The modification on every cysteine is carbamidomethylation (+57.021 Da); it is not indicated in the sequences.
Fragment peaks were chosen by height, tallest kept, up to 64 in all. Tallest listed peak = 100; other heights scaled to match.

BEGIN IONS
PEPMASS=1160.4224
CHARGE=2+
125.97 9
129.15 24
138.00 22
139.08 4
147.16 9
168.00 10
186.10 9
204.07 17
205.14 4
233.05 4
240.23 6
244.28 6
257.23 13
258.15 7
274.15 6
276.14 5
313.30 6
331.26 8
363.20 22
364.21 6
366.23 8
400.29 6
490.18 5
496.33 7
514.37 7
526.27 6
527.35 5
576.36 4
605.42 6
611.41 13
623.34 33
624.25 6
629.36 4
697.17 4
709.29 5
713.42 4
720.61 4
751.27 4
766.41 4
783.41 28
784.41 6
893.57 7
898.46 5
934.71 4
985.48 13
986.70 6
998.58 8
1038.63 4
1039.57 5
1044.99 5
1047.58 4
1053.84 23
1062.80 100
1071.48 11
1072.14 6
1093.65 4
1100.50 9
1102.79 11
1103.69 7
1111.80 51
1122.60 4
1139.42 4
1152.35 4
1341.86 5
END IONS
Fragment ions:
  147.16 y1+
  276.14 y2+
  363.20 y3+
  526.27 y4+
  623.34 y5+
  783.41 y6+
  898.46 y7+
  985.48 y8+
  1100.50 y9+
  257.23 b2+
  709.29 b6+
  129.15 y1-H2O+
  605.42 y5-H2O+
  766.41 y6-NH3+
  1047.58 y18-H3PO4++
  240.23 b2-NH3+
  496.33 b5-H3PO4+
  576.36 b5-H2O+
  611.41 b6-H3PO4+
  893.57 b8-H3PO4+
  1122.60 b10-H3PO4+
  1111.80 p-H3PO4++
  364.21 y3+ isotope
  624.25 y5+ isotope
  784.41 y6+ isotope
Likeliest peptide: KKGS(+79.97)LDS(+79.97)DNDDSDCPYSEK (very likely, 95%)
Modified residues: phosphorylation on S4 and phosphorylation on S7 | Molecular formula: C86H136N24O45P2S | Monoisotopic mass: 2318.8287 Da | Mass error: +0.7 ppm | Species: Homo sapiens | Stretches of unproven order: G3-D6, S7-D10

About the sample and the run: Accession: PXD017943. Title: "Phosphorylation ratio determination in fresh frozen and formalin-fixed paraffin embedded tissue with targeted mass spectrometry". The sample was obtained from Homo sapiens. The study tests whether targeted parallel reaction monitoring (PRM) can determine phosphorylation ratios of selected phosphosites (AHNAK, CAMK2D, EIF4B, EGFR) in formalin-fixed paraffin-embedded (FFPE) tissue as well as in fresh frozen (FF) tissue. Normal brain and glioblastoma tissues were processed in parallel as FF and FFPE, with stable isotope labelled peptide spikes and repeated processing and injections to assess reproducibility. Sample details: material: fresh frozen brain tissue; clinical group: normal brain. Measurements were performed with Orbitrap Fusion Lumos as the instrument. The fragment scans are low resolution (about ±0.5 m/z).